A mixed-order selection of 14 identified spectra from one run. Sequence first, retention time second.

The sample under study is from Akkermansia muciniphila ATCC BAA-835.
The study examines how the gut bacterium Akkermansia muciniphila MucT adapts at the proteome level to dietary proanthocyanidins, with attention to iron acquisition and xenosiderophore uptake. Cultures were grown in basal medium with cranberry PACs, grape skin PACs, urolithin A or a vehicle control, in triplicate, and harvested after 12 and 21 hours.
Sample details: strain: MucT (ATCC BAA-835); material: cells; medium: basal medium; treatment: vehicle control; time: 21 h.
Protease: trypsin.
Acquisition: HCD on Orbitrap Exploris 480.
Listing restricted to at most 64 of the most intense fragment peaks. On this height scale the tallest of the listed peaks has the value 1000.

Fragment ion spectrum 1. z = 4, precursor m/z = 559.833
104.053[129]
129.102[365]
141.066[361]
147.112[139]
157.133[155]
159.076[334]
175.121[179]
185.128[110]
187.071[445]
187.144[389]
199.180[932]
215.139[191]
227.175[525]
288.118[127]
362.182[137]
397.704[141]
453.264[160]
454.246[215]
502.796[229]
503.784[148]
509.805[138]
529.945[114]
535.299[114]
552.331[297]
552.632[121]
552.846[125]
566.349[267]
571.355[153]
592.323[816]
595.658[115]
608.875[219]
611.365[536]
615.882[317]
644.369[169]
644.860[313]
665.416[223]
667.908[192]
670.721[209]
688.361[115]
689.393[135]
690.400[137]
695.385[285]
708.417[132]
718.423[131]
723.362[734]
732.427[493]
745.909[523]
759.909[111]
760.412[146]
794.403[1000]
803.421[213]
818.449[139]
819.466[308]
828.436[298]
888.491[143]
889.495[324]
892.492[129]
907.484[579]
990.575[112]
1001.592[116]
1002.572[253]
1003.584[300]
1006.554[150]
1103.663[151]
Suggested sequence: ILIIKHGALGDVVLAMGTMKR (99%)
Explained peaks:
mz,ion
175.121,y1
535.299,y4
592.323,y5
723.362,y6
362.182,y6^2
794.403,y7
397.704,y7^2
907.484,y8
454.246,y8^2
1006.554,y9
503.784,y9^2
759.909,y15^2
828.436,y16^2
552.632,y16^3
892.492,y17^2
670.721,y19^3
708.417,y20^3
227.175,b2
566.349,b11^2
615.882,b12^2
665.416,b13^2
199.180,a2
141.066,internal GT-H2O
157.133,internal AL-CO
159.076,internal GT
185.128,internal AL
104.053,imm. M
760.412,y15^2 iso1
Eluted at 33.0 min

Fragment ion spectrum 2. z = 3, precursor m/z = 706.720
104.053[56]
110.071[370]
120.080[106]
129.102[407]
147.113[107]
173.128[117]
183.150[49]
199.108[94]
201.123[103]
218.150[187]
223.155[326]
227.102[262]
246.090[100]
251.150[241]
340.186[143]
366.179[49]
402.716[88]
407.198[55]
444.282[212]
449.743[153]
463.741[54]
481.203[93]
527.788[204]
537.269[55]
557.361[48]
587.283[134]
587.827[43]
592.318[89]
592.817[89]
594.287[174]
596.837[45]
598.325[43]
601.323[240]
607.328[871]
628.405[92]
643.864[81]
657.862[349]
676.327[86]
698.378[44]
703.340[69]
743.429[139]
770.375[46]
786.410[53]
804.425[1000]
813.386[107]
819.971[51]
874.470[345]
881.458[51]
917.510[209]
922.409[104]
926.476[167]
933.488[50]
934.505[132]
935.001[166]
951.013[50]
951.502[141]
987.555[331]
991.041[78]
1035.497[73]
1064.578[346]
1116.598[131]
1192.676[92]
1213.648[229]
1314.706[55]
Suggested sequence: HIDDKGFIKFLPLGGFDAK (99%)
Explained peaks:
mz,ion
147.113,y1
218.150,y2
537.269,y5
594.287,y6
804.425,y8
402.716,y8^2
917.510,y9
1064.578,y10
1192.676,y11
596.837,y11^2
934.505,y17^2
991.041,y18^2
251.150,b2
366.179,b3
481.203,b4
813.386,b7
407.198,b7^2
926.476,b8
463.741,b8^2
527.788,b9^2
601.323,b10^2
1314.706,b11
657.862,b11^2
951.013,b17^2
129.102,y1-H2O
201.123,y2-NH3
786.410,y8-H2O
587.827,y11-H2O^2
592.318,b10-H2O^2
592.817,b10-NH3^2
223.155,a2
587.283,internal PLGGFD
110.071,imm. H
120.080,imm. F
935.001,y17^2 iso1
Probable co-eluting peptide: VTPEIMDALPSLK [z=2] - y4 444.282, y6 628.405, y7 743.429, y8 874.470, y9 987.555, y10 1116.598, y11 1213.648
Eluted at 36.8 min

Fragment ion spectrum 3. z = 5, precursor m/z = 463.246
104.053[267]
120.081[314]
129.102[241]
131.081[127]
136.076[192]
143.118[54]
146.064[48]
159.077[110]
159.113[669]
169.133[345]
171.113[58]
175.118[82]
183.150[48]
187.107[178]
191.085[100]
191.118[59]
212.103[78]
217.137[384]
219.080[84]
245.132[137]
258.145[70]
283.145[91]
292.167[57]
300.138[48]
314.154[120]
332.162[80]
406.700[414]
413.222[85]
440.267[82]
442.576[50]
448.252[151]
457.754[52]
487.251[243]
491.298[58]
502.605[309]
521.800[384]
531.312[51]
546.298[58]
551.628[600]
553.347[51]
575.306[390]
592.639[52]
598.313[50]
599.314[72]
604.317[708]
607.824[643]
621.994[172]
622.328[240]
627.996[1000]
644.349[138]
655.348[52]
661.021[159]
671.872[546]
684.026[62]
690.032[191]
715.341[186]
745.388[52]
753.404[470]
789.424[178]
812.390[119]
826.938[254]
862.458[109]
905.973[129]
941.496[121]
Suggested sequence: IMSVASAFYKGDKNRPMLQR (99%)
Explained peaks:
mz,ion
175.118,y1
644.349,y5
457.754,y7^2
521.800,y8^2
607.824,y10^2
671.872,y11^2
448.252,y11^3
753.404,y12^2
502.605,y12^3
826.938,y13^2
551.628,y13^3
862.458,y14^2
575.306,y14^3
905.973,y15^2
604.317,y15^3
941.496,y16^2
627.996,y16^3
661.021,y17^3
690.032,y18^3
245.132,b2
332.162,b3
599.314,y10-NH3^2
314.154,b3-H2O
413.222,b4-H2O
217.137,a2
131.081,internal AS-CO
143.118,internal VA-CO
159.077,internal AS
159.113,internal SV-CO
171.113,internal VA
187.107,internal SV
191.085,internal MS-CO
219.080,internal MS
258.145,internal SVA
292.167,internal YK
104.053,imm. M
120.081,imm. F
136.076,imm. Y
Eluted at 24.1 min

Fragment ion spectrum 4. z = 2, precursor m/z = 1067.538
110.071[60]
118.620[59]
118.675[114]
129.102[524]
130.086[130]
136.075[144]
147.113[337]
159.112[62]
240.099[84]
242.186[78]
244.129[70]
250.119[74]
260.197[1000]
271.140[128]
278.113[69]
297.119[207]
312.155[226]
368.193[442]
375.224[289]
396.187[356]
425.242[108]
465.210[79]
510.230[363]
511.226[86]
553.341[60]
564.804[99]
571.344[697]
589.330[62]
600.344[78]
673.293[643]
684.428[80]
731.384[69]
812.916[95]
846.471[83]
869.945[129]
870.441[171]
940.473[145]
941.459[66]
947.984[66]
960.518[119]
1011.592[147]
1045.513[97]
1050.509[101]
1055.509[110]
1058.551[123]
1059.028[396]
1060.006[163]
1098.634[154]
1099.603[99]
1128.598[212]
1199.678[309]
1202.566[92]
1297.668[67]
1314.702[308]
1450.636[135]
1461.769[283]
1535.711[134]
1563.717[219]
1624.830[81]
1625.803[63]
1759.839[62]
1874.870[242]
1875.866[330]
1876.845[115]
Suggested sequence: (pyro)-QQGVNYFDTSGNRIPVDLK (99%)
Explained peaks:
mz,ion
147.113,y1
260.197,y2
375.224,y3
571.344,y5
684.428,y6
1011.592,y9
1098.634,y10
1199.678,y11
600.344,y11^2
1314.702,y12
1461.769,y13
731.384,y13^2
1624.830,y14
812.916,y14^2
869.945,y15^2
947.984,y17^2
240.099,b2
297.119,b3
396.187,b4
510.230,b5
673.293,b6
1450.636,b13
1563.717,b14
1759.839,b16
1874.870,b17
129.102,y1-H2O
130.086,y1-NH3
242.186,y2-H2O
1297.668,y12-NH3
368.193,a4
1059.028,prec-NH3^2
250.119,internal NY-CO
271.140,internal GVN
278.113,internal NY
312.155,internal PVD
425.242,internal IPVD
136.075,imm. Y
870.441,y15^2 iso1
1875.866,b17 iso1
Eluted at 33.6 min

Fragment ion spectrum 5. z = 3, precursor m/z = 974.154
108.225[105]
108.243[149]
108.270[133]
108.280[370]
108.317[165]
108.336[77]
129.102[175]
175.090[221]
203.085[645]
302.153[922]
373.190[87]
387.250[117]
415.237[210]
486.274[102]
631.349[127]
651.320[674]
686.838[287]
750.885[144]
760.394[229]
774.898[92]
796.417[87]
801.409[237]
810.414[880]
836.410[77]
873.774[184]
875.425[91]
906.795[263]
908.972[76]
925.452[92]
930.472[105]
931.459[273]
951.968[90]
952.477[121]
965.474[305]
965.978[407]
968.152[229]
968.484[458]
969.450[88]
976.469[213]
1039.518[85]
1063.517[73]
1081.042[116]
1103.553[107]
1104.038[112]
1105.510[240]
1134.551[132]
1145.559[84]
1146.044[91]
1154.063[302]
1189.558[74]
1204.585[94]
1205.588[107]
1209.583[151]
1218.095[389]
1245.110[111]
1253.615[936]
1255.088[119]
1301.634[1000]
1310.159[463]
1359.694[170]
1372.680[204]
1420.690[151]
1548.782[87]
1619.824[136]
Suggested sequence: MAVIAQTQERYEKAPVETDEQRAEK (99%)
Explained peaks:
mz,ion
631.349,y5
760.394,y6
875.425,y7
976.469,y8
1105.510,y9
1204.585,y10
1301.634,y11
651.320,y11^2
1372.680,y12
686.838,y12^2
750.885,y13^2
1039.518,y17^2
1103.553,y18^2
1154.063,y19^2
1218.095,y20^2
1253.615,y21^2
1310.159,y22^2
873.774,y22^3
1359.694,y23^2
906.795,y23^3
930.472,y24^3
203.085,b2
302.153,b3
415.237,b4
486.274,b5
1420.690,b12
1548.782,b13
774.898,b13^2
1619.824,b14
810.414,b14^2
1081.042,b19^2
1145.559,b20^2
1209.583,b21^2
129.102,y1-H2O
965.978,y16-H2O^2
1245.110,y21-NH3^2
801.409,b14-H2O^2
175.090,a2
968.152,prec-H2O^3
968.484,prec-NH3^3
1205.588,y10 iso1
Eluted at 17.5 min

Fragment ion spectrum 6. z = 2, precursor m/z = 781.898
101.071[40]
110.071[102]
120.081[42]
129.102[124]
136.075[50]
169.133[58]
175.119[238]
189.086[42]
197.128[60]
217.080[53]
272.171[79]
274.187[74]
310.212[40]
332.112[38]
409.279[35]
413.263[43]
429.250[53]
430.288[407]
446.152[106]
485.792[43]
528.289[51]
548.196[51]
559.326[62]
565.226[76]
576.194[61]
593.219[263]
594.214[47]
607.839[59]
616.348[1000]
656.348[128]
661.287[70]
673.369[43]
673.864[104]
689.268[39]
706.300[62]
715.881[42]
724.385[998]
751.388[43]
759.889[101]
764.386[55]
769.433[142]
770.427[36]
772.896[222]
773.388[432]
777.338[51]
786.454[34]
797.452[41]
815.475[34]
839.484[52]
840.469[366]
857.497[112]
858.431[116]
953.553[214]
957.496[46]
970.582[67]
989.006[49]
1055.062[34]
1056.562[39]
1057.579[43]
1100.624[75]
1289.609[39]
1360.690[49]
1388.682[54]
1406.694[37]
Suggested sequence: DTDNFIALQDRVR (99%)
Explained peaks:
mz,ion
175.119,y1
274.187,y2
430.288,y3
673.369,y5
786.454,y6
857.497,y7
429.250,y7^2
970.582,y8
485.792,y8^2
559.326,y9^2
616.348,y10^2
673.864,y11^2
724.385,y12^2
217.080,b2
332.112,b3
446.152,b4
593.219,b5
706.300,b6
777.338,b7
1289.609,b11
1388.682,b12
413.263,y3-NH3
528.289,y4-NH3
656.348,y5-NH3
769.433,y6-NH3
839.484,y7-H2O
840.469,y7-NH3
953.553,y8-NH3
1100.624,y9-NH3
607.839,y10-NH3^2
715.881,y12-NH3^2
576.194,b5-NH3
689.268,b6-NH3
189.086,a2
565.226,a5
1360.690,a12
772.896,prec-H2O^2
773.388,prec-NH3^2
101.071,imm. Q
120.081,imm. F
Eluted at 27.0 min

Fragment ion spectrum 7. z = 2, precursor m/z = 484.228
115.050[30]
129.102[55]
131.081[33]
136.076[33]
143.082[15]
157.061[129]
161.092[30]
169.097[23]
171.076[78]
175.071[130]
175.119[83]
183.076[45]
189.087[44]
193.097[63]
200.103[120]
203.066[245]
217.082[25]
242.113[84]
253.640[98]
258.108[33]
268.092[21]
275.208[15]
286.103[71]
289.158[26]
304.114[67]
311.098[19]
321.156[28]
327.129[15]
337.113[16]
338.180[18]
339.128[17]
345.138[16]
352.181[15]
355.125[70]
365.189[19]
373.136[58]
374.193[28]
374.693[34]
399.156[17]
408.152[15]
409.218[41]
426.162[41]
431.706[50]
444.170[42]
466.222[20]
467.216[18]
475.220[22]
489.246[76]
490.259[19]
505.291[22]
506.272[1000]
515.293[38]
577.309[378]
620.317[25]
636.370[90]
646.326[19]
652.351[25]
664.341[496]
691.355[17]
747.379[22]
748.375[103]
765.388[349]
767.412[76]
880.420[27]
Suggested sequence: SDTSAPAYR (99%)
Explained peaks:
mz,ion
175.119,y1
338.180,y2
409.218,y3
506.272,y4
253.640,y4^2
577.309,y5
289.158,y5^2
664.341,y6
765.388,y7
880.420,y8
203.066,b2
304.114,b3
321.156,y2-NH3
489.246,y4-NH3
646.326,y6-H2O
747.379,y7-H2O
374.193,y7-H2O^2
431.706,y8-H2O^2
286.103,b3-H2O
373.136,b4-H2O
444.170,b5-H2O
175.071,a2
475.220,prec-H2O^2
161.092,internal TS-CO
169.097,internal AP
171.076,internal TS-H2O
189.087,internal TS
217.082,internal DT
136.076,imm. Y
Eluted at 9.6 min

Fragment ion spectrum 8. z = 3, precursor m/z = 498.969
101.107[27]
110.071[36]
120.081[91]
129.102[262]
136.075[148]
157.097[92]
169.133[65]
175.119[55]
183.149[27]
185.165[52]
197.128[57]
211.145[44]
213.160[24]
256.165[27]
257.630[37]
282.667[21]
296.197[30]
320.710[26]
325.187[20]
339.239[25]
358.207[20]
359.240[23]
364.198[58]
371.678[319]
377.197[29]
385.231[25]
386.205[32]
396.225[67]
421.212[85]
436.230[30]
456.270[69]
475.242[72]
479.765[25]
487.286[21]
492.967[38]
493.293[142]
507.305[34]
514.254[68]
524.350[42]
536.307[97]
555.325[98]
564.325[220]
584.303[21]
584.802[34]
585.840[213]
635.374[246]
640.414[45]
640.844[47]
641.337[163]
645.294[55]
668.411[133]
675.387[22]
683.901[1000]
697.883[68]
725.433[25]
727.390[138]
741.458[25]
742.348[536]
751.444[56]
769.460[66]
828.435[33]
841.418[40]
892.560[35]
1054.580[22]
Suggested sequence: KPVVLVIRDGWGR (99%)
Explained peaks:
mz,ion
175.119,y1
475.242,y4
479.765,y8^2
536.307,y9^2
585.840,y10^2
635.374,y11^2
683.901,y12^2
456.270,y12^3
1054.580,y9-NH3
675.387,y12-NH3^2
101.107,a1
492.967,prec-H2O^3
493.293,prec-NH3^3
296.197,internal PVV
Eluted at 25.7 min

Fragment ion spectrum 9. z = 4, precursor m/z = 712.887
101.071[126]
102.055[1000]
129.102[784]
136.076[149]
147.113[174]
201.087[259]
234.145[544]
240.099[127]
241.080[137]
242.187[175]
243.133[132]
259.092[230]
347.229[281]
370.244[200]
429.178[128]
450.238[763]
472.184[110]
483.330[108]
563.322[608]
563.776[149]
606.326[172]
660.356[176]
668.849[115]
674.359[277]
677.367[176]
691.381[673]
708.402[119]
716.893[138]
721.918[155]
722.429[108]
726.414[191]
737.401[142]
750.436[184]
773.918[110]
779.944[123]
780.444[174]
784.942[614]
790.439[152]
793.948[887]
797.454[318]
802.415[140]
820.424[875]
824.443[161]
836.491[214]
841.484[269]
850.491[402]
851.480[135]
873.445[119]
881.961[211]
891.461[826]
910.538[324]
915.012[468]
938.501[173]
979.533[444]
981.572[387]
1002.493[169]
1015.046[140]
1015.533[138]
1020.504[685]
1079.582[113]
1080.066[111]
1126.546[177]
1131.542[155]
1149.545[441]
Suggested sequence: IKQINEALAKYGIGSIEEAEQLCLSK (99%)
Explained peaks:
mz,ion
147.113,y1
234.145,y2
347.229,y3
450.238,y4
563.322,y5
691.381,y6
820.424,y7
891.461,y8
1020.504,y9
1149.545,y10
242.187,b2
370.244,b3
483.330,b4
726.414,b6
797.454,b7
910.538,b8
981.572,b9
721.918,b13^2
750.436,b14^2
793.948,b15^2
850.491,b16^2
915.012,b17^2
979.533,b18^2
1015.046,b19^2
1079.582,b20^2
129.102,y1-H2O
674.359,y6-NH3
802.415,y7-H2O
873.445,y8-H2O
1002.493,y9-H2O
1131.542,y10-H2O
708.402,b6-H2O
784.942,b15-H2O^2
841.484,b16-H2O^2
201.087,internal EA
241.080,internal EE-H2O
243.133,internal IE
259.092,internal EE
101.071,imm. Q
102.055,imm. E
136.076,imm. Y
Eluted at 44.7 min

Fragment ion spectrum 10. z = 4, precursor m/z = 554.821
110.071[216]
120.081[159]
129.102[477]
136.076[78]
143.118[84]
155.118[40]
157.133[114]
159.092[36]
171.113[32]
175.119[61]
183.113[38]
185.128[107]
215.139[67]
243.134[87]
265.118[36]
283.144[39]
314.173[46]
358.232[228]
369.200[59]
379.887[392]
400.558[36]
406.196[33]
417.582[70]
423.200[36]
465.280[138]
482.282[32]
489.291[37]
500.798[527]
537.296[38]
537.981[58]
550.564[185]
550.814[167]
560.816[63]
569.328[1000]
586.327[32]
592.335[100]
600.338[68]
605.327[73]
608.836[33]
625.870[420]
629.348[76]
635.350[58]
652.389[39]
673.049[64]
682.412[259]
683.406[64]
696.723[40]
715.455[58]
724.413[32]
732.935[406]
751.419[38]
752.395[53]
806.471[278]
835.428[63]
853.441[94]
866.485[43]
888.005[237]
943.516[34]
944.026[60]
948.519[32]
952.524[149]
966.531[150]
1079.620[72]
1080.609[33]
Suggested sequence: KALEYFTLIHAVDSLRLAR (99%)
Explained peaks:
mz,ion
175.119,y1
715.455,y6
358.232,y6^2
465.280,y8^2
500.798,y9^2
569.328,y10^2
379.887,y10^3
625.870,y11^2
417.582,y11^3
682.412,y12^2
732.935,y13^2
806.471,y14^2
537.981,y14^3
888.005,y15^2
592.335,y15^3
952.524,y16^2
635.350,y16^3
673.049,y17^3
696.723,y18^3
605.327,b5
752.395,b6
853.441,b7
966.531,b8
1079.620,b9
608.836,b10^2
560.816,y10-NH3^2
724.413,y13-NH3^2
943.516,y16-H2O^2
183.113,b2-NH3
835.428,b7-H2O
948.519,b8-H2O
550.564,prec-NH3^4
157.133,internal AL-CO
185.128,internal AL
215.139,internal TL
243.134,internal LE
314.173,internal ALE
406.196,internal LEY
423.200,internal HAVD
110.071,imm. H
120.081,imm. F
136.076,imm. Y
550.814,prec-NH3^4 iso1
944.026,y16-H2O^2 iso1
Probable co-eluting peptide: AVTKEWDEWKALLPHVDVGLLHGR [z=5] - b2 171.113, y3 369.200, y4 482.282, y6 652.389, y8 866.485
Eluted at 39.7 min

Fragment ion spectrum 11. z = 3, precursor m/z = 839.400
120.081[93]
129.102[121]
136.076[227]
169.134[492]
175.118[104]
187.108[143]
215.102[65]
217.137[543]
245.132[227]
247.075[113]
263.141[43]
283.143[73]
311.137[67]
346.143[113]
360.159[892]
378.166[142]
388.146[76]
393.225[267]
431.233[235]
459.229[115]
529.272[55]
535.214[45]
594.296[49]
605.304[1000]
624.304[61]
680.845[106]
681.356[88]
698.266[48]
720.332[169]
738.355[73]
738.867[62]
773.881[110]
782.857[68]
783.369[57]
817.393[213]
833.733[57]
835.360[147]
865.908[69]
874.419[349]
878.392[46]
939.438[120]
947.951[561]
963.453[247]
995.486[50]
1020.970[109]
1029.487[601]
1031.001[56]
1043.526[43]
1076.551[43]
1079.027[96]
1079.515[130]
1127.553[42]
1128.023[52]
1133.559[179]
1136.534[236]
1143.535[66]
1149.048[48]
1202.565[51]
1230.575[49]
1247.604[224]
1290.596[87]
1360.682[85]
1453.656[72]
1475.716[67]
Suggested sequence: LMDVYFNSADINGIKDDPDFAR (99%)
Explained peaks:
mz,ion
175.118,y1
393.225,y3
605.304,y5
720.332,y6
835.360,y7
963.453,y8
1076.551,y9
1133.559,y10
1247.604,y11
624.304,y11^2
1360.682,y12
680.845,y12^2
1475.716,y13
738.355,y13^2
773.881,y14^2
817.393,y15^2
874.419,y16^2
947.951,y17^2
1029.487,y18^2
1079.027,y19^2
1136.534,y20^2
245.132,b2
360.159,b3
459.229,b4
1230.575,y11-NH3
865.908,y16-NH3^2
939.438,y17-NH3^2
1020.970,y18-NH3^2
1128.023,y20-NH3^2
217.137,a2
431.233,a4
187.108,internal DV-CO
215.102,internal DV
247.075,internal MD
263.141,internal VY
283.143,internal YF-CO
311.137,internal YF
346.143,internal MDV
378.166,internal DVY
388.146,internal NSAD
120.081,imm. F
136.076,imm. Y
Eluted at 35.9 min

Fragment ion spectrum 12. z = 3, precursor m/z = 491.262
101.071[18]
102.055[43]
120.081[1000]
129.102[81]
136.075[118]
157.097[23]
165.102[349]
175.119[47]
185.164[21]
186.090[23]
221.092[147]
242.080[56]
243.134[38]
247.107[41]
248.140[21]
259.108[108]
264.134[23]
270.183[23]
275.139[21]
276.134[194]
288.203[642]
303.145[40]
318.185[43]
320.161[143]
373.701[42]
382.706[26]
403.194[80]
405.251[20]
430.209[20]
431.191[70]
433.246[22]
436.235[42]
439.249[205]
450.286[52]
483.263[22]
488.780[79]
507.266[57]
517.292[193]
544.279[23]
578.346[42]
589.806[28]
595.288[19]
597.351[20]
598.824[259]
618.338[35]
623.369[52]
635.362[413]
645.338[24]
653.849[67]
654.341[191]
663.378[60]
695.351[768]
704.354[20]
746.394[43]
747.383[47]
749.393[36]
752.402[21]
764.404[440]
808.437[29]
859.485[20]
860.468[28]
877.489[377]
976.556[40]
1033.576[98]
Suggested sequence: FQYGVLEGQFRK (99%)
Explained peaks:
mz,ion
450.286,y3
578.346,y4
635.362,y5
318.185,y5^2
764.404,y6
382.706,y6^2
877.489,y7
439.249,y7^2
976.556,y8
488.780,y8^2
1033.576,y9
517.292,y9^2
598.824,y10^2
276.134,b2
595.288,b5
129.102,y1-H2O
618.338,y5-NH3
746.394,y6-H2O
747.383,y6-NH3
373.701,y6-H2O^2
859.485,y7-H2O
860.468,y7-NH3
653.849,y11-H2O^2
259.108,b2-NH3
248.140,a2
157.097,internal GV
221.092,internal YG
243.134,internal LE
270.183,internal GVL
320.161,internal YGV
433.246,internal YGVL
101.071,imm. Q
102.055,imm. E
120.081,imm. F
136.075,imm. Y
Eluted at 27.1 min

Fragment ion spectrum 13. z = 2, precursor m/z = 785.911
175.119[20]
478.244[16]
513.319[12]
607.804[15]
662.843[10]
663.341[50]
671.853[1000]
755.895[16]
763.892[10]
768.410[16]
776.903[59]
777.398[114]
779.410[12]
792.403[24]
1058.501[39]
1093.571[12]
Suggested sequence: IDKRHEKGEMTAR (99%)
Explained peaks:
mz,ion
175.119,y1
478.244,y4
792.403,y7
1058.501,y9
607.804,y10^2
671.853,y11^2
513.319,b4
779.410,b6
1093.571,b9
663.341,b11^2
662.843,y11-H2O^2
776.903,prec-H2O^2
777.398,prec-NH3^2
Eluted at 6.5 min

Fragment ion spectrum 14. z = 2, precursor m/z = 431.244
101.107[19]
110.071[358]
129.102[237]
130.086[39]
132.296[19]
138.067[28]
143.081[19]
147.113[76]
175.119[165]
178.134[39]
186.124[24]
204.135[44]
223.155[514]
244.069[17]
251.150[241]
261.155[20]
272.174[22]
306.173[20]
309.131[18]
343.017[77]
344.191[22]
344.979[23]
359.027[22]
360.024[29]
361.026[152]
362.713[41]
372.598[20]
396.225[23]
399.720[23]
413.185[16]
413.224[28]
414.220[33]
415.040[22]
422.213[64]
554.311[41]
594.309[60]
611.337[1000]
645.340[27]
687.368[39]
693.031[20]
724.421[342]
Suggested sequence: HIGGGHKR (99%)
Explained peaks:
mz,ion
175.119,y1
554.311,y5
611.337,y6
306.173,y6^2
724.421,y7
362.713,y7^2
251.150,b2
422.213,b5
687.368,b7
344.191,b7^2
594.309,y6-NH3
223.155,a2
309.131,internal GGGH
101.107,imm. K
110.071,imm. H
Eluted at 5.3 min